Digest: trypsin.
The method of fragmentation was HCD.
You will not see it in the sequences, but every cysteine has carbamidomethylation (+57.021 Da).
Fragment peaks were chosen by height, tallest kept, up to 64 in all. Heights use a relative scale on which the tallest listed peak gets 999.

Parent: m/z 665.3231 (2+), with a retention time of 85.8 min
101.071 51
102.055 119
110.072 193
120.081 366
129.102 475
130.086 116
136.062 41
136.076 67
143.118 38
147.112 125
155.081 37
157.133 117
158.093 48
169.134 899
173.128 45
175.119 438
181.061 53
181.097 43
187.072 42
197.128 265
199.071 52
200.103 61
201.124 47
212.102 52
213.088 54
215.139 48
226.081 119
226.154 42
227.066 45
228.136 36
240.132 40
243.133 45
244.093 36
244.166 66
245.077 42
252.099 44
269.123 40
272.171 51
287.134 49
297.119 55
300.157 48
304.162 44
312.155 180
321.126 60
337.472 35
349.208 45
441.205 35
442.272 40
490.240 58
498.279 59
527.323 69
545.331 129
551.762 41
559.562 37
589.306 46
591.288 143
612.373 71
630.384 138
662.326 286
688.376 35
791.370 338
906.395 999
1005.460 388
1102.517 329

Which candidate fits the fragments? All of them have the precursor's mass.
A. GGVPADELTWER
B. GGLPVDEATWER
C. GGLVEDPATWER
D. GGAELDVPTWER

The peptide is GGLPVDEATWER (B).

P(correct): 99%
Fragment ions:
* 102.055 = immonium E
* 158.093 = y(1)-NH3
* 175.119 = y(1)
* 228.136 = b(3)
* 287.134 = y(2)-NH3
* 304.162 = y(2)
* 312.155 = internal PVD
* 490.240 = y(3)
* 551.762 = y(9) 2+
* 591.288 = y(4)
* 662.326 = y(5)
* 791.370 = y(6)
* 906.395 = y(7)
* 1005.460 = y(8)
* 1102.517 = y(9)